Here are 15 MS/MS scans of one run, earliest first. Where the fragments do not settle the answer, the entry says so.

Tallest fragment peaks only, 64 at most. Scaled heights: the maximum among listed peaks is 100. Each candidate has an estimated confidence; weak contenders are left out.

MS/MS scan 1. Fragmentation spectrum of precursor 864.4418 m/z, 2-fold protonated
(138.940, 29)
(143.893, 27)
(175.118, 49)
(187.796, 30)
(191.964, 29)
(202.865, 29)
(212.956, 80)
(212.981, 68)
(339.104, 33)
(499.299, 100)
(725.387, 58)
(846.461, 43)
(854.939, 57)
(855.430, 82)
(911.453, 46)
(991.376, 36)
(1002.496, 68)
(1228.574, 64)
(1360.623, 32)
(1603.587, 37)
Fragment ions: 175.12 is y1; 499.30 is y4; 725.39 is y6; 911.45 is y8; 1002.50 is b10; 1228.57 is b12; 854.94 is prec-H2O++; 855.43 is prec-NH3++
Matches:
1. RATSSALEGEPEPQVR as its M+1 isotope [0.90]
Modifications: none; Organism: Bos taurus; Measured neutral mass: 1726.869 Da (M+1 peak); Residues whose order the peaks leave open: R1-E8, G9-E10, P11-E12, P13-V15

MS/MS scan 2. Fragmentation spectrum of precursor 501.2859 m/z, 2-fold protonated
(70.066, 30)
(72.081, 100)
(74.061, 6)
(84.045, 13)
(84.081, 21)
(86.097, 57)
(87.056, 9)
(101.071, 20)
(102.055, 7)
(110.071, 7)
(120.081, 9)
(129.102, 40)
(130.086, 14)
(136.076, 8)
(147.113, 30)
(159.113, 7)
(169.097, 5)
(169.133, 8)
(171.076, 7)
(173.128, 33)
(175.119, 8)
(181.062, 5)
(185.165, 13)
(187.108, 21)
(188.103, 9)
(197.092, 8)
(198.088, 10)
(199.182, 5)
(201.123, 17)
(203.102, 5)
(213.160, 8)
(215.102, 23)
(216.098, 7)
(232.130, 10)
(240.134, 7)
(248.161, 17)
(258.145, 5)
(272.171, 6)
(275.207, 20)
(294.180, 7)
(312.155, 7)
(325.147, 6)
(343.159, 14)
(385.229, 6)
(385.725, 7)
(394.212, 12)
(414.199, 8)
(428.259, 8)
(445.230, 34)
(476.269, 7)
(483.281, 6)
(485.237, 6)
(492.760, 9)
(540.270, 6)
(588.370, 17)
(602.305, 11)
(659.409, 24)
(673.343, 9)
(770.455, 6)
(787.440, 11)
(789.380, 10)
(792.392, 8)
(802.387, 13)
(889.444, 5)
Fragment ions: 147.11 is y1; 275.21 is y2; 588.37 is y5; 659.41 is y6; 215.10 is b2; 343.16 is b3; 414.20 is b4; 485.24 is b5; 129.10 is y1-H2O; 130.09 is y1-NH3; 385.23 is y7-H2O++; 385.73 is y7-NH3++; 197.09 is b2-H2O; 325.15 is b3-H2O; 187.11 is a2; 240.13 is int EK-H2O; 258.15 is int EK; 72.08 is imm. V; 84.05 is imm. E-H2O; 84.08 is imm. K-NH3; 86.10 is imm. L/I; 101.07 is imm. Q; 102.06 is imm. E
Matches:
1. (fo)-SVQAAIEKK [0.85]
Modifications: formylation on the N-terminus; Error: +1.9 ppm; Measured neutral mass: 1000.557 Da; Residues whose order the peaks leave open: S1-V2, I6-E7

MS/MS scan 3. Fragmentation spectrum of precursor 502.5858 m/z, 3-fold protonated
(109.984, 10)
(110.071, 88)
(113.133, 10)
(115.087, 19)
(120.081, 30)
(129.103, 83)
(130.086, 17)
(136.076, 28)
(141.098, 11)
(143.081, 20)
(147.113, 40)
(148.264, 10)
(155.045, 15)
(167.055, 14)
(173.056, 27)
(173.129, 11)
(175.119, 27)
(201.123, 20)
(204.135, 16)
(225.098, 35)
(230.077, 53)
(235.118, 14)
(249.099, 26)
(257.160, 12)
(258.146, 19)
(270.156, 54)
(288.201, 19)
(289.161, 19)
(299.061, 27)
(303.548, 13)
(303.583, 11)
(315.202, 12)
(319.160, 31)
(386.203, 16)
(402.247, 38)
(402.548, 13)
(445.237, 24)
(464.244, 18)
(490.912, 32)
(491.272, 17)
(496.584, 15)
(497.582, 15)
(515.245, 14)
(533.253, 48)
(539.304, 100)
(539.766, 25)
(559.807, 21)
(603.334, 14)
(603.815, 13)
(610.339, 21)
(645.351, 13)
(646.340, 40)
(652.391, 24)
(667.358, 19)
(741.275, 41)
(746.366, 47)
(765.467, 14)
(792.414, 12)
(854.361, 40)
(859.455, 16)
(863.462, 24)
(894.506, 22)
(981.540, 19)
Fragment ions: 175.12 is y1; 288.20 is y2; 402.25 is y3; 539.30 is y4; 270.16 is y4++; 652.39 is y5; 765.47 is y6; 894.51 is y7; 981.54 is y8; 491.27 is y8++; 559.81 is y9++; 603.33 is y10++; 667.36 is y12++; 445.24 is y12+++; 464.24 is y13+++; 173.06 is b2; 230.08 is b3; 741.28 is b8; 854.36 is b9; 155.05 is b2-H2O; 496.58 is prec-H2O+++; 225.10 is int SH; 110.07 is imm. H
Matches:
1. (fo)-SGGASHSELIHNLR [0.85]
Modifications: formylation on the N-terminus; Error: -1.8 ppm; Organism: Bos taurus; Measured neutral mass: 1504.736 Da; Residues whose order the peaks leave open: none

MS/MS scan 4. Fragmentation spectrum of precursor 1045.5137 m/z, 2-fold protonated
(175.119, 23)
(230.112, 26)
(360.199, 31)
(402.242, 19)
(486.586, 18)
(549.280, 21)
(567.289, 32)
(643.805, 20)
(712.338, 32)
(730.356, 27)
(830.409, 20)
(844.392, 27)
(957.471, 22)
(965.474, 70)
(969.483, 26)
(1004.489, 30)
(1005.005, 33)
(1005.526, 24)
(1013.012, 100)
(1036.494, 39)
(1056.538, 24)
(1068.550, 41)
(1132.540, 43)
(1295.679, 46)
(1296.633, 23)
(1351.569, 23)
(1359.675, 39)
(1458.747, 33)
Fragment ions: 175.12 is y1; 360.20 is y3; 1132.54 is y10; 1359.68 is y12; 830.41 is y14++; 230.11 is b3; 567.29 is b6; 730.36 is b7; 844.39 is b8; 957.47 is b9; 1056.54 is b10; 969.48 is y9-CH4SO; 1068.55 is y10-CH4SO; 1295.68 is y12-CH4SO; 1458.75 is y13-CH4SO; 549.28 is b6-H2O; 712.34 is b7-H2O; 1013.01 is prec-CH4SO++; 1036.49 is prec-NH3++
Matches:
1. GATLSHYNIVNNANM(ox)IGQR as its M+1 isotope [0.99]
Modifications: oxidation on M15; Organism: Bos taurus; Measured neutral mass: 2089.013 Da (M+1 peak); Residues whose order the peaks leave open: G1-T3, L4-S5, N11-I16, G17-Q18

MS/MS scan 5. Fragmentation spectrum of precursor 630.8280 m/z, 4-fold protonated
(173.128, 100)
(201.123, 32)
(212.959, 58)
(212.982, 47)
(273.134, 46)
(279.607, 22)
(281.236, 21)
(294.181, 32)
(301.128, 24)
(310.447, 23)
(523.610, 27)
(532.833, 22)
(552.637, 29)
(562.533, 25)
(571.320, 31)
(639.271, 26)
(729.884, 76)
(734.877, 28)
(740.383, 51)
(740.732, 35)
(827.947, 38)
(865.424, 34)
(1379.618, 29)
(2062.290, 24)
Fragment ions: 294.18 is y2; 571.32 is y10++; 729.88 is y13++; 827.95 is y15++; 301.13 is b2; 865.42 is b7; 273.13 is a2
Matches:
1. NWLKEGHPVTSEPSRPEPAIFK as its M+1 isotope [0.60]
Measured neutral mass: 2519.283 Da (M+1 peak)

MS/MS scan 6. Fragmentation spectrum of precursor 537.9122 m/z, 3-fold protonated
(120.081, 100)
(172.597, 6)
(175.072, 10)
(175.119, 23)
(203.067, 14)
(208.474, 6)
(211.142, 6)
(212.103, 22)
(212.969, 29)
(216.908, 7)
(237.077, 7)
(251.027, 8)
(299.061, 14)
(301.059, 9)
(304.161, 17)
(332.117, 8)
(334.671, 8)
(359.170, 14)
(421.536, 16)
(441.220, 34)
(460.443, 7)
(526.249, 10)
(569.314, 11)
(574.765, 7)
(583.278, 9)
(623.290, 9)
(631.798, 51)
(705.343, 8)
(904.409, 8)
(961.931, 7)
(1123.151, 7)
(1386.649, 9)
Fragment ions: 175.12 is y1; 304.16 is y2; 441.22 is y3; 569.31 is y4; 526.25 is y8++; 583.28 is y9++; 631.80 is y10++; 421.54 is y10+++; 705.34 is y11++; 203.07 is b2; 574.77 is y9-NH3++; 623.29 is y10-NH3++; 175.07 is a2; 212.10 is int PN; 359.17 is int FPN; 120.08 is imm. F
Matches:
1. DSFPNFLAC(triox)KHER [0.85]
Modifications: trioxidation on C9; Error: +0.0 ppm; Organism: Bos taurus; Measured neutral mass: 1610.715 Da; Residues whose order the peaks leave open: D1-S2, F6-C9

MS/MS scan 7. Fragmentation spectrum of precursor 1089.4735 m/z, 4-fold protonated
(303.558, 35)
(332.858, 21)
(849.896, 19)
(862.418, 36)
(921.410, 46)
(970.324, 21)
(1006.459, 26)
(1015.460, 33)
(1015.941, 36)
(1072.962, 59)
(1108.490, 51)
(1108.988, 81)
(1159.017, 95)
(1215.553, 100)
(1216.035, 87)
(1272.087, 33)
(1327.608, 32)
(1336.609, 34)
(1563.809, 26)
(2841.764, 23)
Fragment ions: 862.42 is y7; 1327.61 is y11; 921.41 is y17++; 1015.46 is y19++; 1072.96 is y20++; 1108.49 is y21++; 1159.02 is y22++; 1215.55 is y23++; 1272.09 is y24++; 1006.46 is y19-H2O++; 1108.99 is y21++ isotope
Matches:
1. YYSGQQC(pam)C(pam)YTADGTQLLTADSTGGSTPDRGHDWGSPPYR as its M+1 isotope [0.25]
2. YYSGQQC(pam)C(pam)YTADGTQ(deam)LLTADSTGGSTPDRGHDWGSPPYR [0.20]
3. YYSGQ(deam)QC(pam)C(pam)YTADGTQLLTADSTGGSTPDRGHDWGSPPYR [0.05]
4. YYSGQQ(deam)C(pam)C(pam)YTADGTQLLTADSTGGSTPDRGHDWGSPPYR [0.05]
Measured neutral mass: 4353.865 Da (M+1 peak)

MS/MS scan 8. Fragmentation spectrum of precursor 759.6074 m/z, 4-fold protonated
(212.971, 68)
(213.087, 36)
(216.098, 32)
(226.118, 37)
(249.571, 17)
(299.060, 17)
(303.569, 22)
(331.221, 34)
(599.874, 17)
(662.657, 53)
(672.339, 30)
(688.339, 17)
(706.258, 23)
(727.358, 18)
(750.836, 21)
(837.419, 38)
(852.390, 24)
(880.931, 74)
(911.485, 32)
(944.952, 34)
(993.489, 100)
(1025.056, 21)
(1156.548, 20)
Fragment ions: 331.22 is y2; 837.42 is y14++; 880.93 is y15++; 944.95 is y16++; 993.49 is y17++; 662.66 is y17+++; 216.10 is b2; 213.09 is int PD; 226.12 is int PQ
Matches:
1. SQSEYEPDIPQSGLEYSGIHELEDRR as its M+1 isotope [0.60]
Measured neutral mass: 3034.400 Da (M+1 peak)

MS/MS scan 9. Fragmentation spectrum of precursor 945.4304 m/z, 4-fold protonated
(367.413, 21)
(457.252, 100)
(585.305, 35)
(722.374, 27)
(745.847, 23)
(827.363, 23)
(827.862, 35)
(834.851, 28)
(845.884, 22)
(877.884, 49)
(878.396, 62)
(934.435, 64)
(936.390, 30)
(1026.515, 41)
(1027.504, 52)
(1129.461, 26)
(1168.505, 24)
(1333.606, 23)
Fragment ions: 457.25 is y4; 585.31 is y5; 722.37 is y6; 745.85 is y12++; 827.36 is y13++; 877.88 is y14++; 934.44 is y15++; 834.85 is b14++; 827.86 is y13++ isotope
Matches:
1. VLYNANKNDDYDNEEILTYEEM(ox)SLYHQPANR as its M+1 isotope [0.85]
Modifications: oxidation on M22; Organism: Bos taurus; Measured neutral mass: 3777.692 Da (M+1 peak); Residues whose order the peaks leave open: V1-E14, E15-I16, E20-Y25, P28-R31

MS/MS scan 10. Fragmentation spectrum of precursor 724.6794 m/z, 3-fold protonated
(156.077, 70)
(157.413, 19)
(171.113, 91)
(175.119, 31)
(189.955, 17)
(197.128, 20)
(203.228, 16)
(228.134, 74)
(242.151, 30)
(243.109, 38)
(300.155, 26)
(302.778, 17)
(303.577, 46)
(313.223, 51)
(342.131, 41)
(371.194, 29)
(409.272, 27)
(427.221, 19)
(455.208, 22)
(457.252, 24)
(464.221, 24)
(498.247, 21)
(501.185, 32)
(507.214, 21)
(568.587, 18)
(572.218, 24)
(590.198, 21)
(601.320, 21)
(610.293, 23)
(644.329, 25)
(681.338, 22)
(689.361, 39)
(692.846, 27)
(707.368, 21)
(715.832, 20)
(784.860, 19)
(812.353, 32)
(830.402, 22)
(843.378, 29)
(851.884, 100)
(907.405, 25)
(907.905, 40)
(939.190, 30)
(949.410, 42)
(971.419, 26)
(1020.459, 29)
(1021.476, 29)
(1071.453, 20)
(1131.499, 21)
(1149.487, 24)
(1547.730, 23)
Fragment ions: 156.08 is y1; 243.11 is y2; 507.21 is y4; 812.35 is y7; 949.41 is y8; 1020.46 is y9; 1149.49 is y10; 681.34 is y12++; 851.88 is y15++; 171.11 is b2; 228.13 is b3; 1131.50 is y10-H2O; 907.41 is y16-H2O++; 242.15 is int AGL; 300.16 is int GLE; 342.13 is int PED; 371.19 is int AGLE; 907.91 is y16-H2O++ isotope
Matches:
1. VAGLEPEDLVEAHGTFYTSH [0.99]
Modifications: none; Error: -0.3 ppm; Organism: Bos taurus; Measured neutral mass: 2171.016 Da; Peptide ends: one end was not made by the enzyme; Residues whose order the peaks leave open: V1-A2, L4-E5, P6-D8, L9-V10, G14-F16, Y17-T18

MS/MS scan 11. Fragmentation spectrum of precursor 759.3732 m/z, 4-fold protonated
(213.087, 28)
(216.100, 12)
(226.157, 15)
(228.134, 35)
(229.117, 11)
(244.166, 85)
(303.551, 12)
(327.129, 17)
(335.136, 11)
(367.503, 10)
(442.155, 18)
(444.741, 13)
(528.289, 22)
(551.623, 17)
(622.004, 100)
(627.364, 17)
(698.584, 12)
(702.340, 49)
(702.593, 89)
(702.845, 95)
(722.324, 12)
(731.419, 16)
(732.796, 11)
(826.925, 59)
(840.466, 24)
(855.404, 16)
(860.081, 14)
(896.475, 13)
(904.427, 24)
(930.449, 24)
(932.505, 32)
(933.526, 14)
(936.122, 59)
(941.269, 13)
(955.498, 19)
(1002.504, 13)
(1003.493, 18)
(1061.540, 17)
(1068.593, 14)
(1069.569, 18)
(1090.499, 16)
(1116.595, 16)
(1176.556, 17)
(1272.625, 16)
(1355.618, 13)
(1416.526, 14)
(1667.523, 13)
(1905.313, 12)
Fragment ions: 244.17 is y2; 528.29 is y4; 627.36 is y5; 840.47 is y7; 955.50 is y8; 1068.59 is y9; 826.93 is y14++; 551.62 is y14+++; 1061.54 is y18++; 936.12 is y24+++; 702.34 is y24++++; 228.13 is b2; 226.16 is y2-H2O; 327.13 is int PDN; 442.16 is int PDND; 702.59 is y24++++ isotope; 702.85 is y24++++ 2nd isotope
Matches:
1. NLPDNDNEENLIHGDFKLDNVVFHPK as its M+1 isotope [0.80]
Measured neutral mass: 3033.464 Da (M+1 peak)

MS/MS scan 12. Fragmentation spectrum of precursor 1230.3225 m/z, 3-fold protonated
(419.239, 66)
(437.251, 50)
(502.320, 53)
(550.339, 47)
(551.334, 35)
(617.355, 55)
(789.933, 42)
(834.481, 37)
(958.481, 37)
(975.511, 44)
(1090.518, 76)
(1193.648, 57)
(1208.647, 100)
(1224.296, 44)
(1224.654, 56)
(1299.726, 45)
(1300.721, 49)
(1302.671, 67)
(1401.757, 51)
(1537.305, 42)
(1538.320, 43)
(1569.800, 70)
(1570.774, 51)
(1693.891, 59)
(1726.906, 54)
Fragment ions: 502.32 is y4; 617.36 is y5; 975.51 is y8; 1090.52 is y9; 1302.67 is y11; 1401.76 is y12; 437.25 is b4; 550.34 is b5; 834.48 is b9; 958.48 is y8-NH3; 419.24 is b4-H2O
Matches:
1. HVTVIGGGLM(ox)GAGIAQVAAATGHTVVLVDQTEDILEK as its M+2 isotope [0.75]
2. HVTVIGGGLM(ox)GAGIAQ(deam)VAAATGHTVVLVDQTEDILEK as its M+1 isotope [0.15]
Measured neutral mass: 3687.946 Da (M+2 peak)

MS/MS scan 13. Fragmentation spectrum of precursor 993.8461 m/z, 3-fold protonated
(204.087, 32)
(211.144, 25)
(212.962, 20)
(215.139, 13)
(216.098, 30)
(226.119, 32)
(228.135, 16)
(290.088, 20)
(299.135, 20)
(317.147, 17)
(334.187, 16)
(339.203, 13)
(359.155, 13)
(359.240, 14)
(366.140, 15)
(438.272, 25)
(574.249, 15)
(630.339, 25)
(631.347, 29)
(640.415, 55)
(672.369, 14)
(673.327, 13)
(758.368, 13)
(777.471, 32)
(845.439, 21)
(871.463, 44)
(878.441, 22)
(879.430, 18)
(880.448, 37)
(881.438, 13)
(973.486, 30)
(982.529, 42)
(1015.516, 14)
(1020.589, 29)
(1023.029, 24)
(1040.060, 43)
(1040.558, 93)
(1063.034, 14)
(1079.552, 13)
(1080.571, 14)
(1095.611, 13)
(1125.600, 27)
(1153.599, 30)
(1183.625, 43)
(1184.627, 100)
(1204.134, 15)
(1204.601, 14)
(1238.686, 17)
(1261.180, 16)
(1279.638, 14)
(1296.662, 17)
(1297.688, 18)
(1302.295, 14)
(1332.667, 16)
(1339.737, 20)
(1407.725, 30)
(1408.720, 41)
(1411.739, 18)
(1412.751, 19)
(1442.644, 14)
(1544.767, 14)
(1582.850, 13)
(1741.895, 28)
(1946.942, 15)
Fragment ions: 359.24 is y3; 640.42 is y6; 777.47 is y7; 1020.59 is y10; 1238.69 is y12; 1339.74 is y13; 1582.85 is y15; 973.49 is y18++; 1023.03 is y19++; 1079.55 is y20++; 216.10 is b2; 317.15 is b3; 574.25 is b6; 673.33 is b7; 299.14 is b3-H2O; 1015.52 is b10-NH3; 334.19 is int VHP; 359.16 is int TAAD
Matches:
1. TNTAADVFIVFTDNETFAGSVHPAIALR as its M+2 isotope [0.99]
Modifications: none; Organism: Bos taurus; Measured neutral mass: 2978.516 Da (M+2 peak); Residues whose order the peaks leave open: T1-N2, A4-D6, F11-D13, N14-E15, F17-A18, G19-V21, P23-I25, A26-R28

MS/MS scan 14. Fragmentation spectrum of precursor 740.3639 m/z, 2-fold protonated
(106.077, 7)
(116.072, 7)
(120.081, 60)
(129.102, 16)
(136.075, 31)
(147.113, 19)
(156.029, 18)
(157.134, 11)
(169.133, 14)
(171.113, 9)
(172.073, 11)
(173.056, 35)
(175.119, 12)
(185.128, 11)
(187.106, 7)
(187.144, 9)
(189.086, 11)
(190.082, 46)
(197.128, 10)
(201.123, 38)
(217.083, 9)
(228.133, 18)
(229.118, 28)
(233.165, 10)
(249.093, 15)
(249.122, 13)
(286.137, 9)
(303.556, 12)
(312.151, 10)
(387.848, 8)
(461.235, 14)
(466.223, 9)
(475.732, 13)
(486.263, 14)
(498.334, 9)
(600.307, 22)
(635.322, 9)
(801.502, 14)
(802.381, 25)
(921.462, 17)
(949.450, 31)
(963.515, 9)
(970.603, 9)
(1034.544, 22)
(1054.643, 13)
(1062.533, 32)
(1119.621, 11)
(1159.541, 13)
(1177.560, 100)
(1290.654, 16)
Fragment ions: 190.08 is y2; 217.08 is b2; 486.26 is b4; 600.31 is b5; 802.38 is b6; 949.45 is b7; 1062.53 is b8; 1177.56 is b9; 1290.65 is b10; 173.06 is y2-NH3; 286.14 is y3-NH3; 312.15 is b3-H2O; 466.22 is b7-H2O++; 1159.54 is b9-H2O; 189.09 is a2; 1034.54 is a8; 201.12 is int LD-CO; 228.13 is int LN; 229.12 is int LD; 120.08 is imm. F
Matches:
1. DTIRNW(ox)FLDLNG [0.90]
Modifications: oxidation on W6; Error: -1.4 ppm; Organism: Bos taurus; Measured neutral mass: 1478.713 Da; Residues whose order the peaks leave open: D1-T2, I3-R4, N11-G12

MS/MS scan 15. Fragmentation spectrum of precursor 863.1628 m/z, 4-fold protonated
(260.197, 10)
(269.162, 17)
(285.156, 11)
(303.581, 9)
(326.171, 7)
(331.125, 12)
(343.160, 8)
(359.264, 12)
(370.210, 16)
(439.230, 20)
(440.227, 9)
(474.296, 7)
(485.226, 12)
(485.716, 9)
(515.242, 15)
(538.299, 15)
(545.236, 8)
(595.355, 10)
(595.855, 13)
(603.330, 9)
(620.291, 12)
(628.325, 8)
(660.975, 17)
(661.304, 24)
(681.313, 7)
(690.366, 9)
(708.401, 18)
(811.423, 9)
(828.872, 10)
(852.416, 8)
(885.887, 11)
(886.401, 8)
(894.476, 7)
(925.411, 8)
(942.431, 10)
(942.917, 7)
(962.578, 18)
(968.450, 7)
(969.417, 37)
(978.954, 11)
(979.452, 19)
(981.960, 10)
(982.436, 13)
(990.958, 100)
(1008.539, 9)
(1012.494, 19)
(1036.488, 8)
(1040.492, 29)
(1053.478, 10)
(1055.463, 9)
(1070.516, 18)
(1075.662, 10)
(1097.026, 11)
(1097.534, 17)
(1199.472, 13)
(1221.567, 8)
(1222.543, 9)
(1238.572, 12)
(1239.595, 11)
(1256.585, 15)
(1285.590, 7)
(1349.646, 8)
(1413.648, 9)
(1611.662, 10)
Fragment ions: 269.16 is y2; 370.21 is y3; 969.42 is y8; 1199.47 is y10; 885.89 is y15++; 942.43 is y16++; 990.96 is y17++; 660.98 is y17+++; 1040.49 is y18++; 1097.03 is y19++; 285.16 is b3; 1070.52 is b11; 1256.59 is b12; 981.96 is y17-H2O++; 982.44 is y17-NH3++; 1053.48 is b11-NH3; 1238.57 is b12-H2O; 326.17 is int PLD; 343.16 is int LDN; 661.30 is y17+++ isotope; 1097.53 is y19++ isotope
Matches:
1. VANLNGELGDSWIVPLDNLTKDDPEEEDTHL as its M+1 isotope [0.65]
2. VANLN(deam)GELGDSWIVPLDNLTKDDPEEEDTHL [0.20]
Organism: Bos taurus; Measured neutral mass: 3448.622 Da (M+1 peak)

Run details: Sample: Bos taurus. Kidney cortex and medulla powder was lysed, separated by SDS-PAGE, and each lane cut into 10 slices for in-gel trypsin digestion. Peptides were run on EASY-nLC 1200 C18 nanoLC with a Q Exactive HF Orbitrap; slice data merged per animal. Sample details: strain: German Holstein; material: kidney cortex and medulla; medium: total mixed ration, 15% crude protein. For digestion, trypsin was used. Instrument used: Q Exactive HF.